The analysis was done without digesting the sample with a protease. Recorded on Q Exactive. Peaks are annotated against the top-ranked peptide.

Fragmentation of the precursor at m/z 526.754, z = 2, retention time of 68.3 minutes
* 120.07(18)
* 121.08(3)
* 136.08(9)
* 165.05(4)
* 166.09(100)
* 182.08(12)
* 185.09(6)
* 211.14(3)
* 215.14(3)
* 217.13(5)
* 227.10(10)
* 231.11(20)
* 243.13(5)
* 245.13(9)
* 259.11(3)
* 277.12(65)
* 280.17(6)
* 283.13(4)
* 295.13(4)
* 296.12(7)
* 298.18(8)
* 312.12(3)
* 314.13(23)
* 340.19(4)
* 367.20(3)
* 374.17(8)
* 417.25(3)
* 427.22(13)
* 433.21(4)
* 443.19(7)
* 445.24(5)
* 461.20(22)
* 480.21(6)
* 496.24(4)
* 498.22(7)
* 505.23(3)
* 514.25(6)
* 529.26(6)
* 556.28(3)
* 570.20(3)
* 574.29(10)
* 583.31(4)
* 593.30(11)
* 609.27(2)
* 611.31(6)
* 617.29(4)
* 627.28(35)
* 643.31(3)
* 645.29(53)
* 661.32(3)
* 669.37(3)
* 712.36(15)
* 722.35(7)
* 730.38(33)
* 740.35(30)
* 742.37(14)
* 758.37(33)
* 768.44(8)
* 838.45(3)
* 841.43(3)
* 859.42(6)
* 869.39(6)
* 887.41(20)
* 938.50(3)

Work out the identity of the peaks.
y1 at 166.09 | y2 at 295.13 | b2 at 245.13 | b3 at 374.17 | b4 at 461.20 | b6 at 645.29 | b7 at 758.37 | b8 at 887.41 | y2-H2O at 277.12 | y5-H2O at 574.29 | y6-H2O at 661.32 | b4-H2O at 443.19 | b6-H2O at 627.28 | a2 at 217.13 | a4 at 433.21 | a6 at 617.29 | a7 at 730.38 | a8 at 859.42 | internal-SP at 185.09 | internal-IE-CO at 215.14 | internal-PE at 227.10 | internal-IE at 243.13 | internal-PSI-H2O at 280.17 | internal-PES-H2O at 296.12 | internal-PSI at 298.18 | internal-PES at 314.13 | internal-PSIE at 427.22 | internal-PESPS at 498.22 | internal-PESPSI at 611.31

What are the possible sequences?
FPESPSIEF
Confidence in the match: 0.95
Alternative assignments: none in contention

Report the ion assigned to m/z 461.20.
mz=461.20; ion=b4; description=the first 4 residues (FPES), charge 1+